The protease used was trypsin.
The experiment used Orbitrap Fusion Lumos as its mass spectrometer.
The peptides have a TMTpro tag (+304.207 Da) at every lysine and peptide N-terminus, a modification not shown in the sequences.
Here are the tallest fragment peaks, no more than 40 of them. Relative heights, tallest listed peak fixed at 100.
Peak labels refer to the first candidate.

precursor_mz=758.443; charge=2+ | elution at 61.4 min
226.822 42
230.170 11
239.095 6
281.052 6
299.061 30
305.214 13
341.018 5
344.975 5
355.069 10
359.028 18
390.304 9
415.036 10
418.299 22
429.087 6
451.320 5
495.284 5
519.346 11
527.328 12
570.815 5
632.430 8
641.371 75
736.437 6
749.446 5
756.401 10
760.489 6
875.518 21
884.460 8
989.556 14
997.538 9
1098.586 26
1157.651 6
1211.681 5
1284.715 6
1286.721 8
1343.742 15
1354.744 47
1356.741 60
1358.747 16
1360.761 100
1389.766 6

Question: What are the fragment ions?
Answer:
y5	527.328
y6	641.371
y7	756.401
y8	884.460
y9	997.538
y10	1098.586
b1	418.299
b2	519.346
b3	632.430
b4	760.489
b5	875.518
b6	989.556
b8	1157.651
a1	390.304
precursor-H2O 2+	749.446
intact tag	305.214

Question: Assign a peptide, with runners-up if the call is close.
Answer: LTLQDNPAIAR - near certain